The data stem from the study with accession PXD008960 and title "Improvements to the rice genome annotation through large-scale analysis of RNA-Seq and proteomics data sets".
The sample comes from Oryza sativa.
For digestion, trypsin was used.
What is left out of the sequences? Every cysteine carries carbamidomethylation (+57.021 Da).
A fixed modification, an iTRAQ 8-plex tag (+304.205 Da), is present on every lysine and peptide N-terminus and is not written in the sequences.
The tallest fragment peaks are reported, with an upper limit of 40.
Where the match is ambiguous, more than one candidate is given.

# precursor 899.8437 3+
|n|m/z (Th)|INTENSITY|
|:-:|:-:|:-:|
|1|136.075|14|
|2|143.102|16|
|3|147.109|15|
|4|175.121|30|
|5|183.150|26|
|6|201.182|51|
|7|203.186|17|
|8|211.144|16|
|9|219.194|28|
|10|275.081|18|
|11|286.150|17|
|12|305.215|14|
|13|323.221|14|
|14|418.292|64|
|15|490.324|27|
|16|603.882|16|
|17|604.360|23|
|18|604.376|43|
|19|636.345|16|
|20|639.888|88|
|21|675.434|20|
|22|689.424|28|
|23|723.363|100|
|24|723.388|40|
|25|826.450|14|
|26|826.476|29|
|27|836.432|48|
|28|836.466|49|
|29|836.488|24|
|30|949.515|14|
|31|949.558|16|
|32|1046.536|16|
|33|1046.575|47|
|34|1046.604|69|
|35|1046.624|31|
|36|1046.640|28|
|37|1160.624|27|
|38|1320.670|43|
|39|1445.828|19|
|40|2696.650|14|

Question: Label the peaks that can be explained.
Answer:
| m/z | ion |
|---|---|
| 136.08 | Imm-Y |
| 175.12 | y_1 |
| 183.15 | PI-28 internal |
| 211.14 | PI internal |
| 275.08 | CN internal |
| 286.15 | y_2-17 |
| 305.22 | tag ion |
| 418.29 | b_1 |
| 490.32 | b_3^2 |
| 604.38 | b_5^2 |
| 636.35 | y_5 |
| 639.89 | b_6^2 |
| 689.42 | b_7^2 |
| 723.39 | y_6 |
| 826.48 | b_9^2 |
| 836.47 | y_7 |
| 949.56 | y_8 |
| 1046.60 | y_9 |
| 1160.62 | y_10 |
| 1320.67 | y_11 |

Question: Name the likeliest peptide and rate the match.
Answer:
#1 LKEVEAVCNPIISAVYQR - confident

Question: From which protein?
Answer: Heat shock 70 kDa protein BIP1 (BIP1, Q6Z7B0), residues 626 to 643 (shared; other genes: 1).

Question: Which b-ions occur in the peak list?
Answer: b1, b3, b5, b6, b7 and b9.

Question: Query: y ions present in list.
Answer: y1, y5, y6, y7, y8, y9, y10 and y11.

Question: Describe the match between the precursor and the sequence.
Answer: m/z (calc) = 899.8454; error = -1.9 ppm.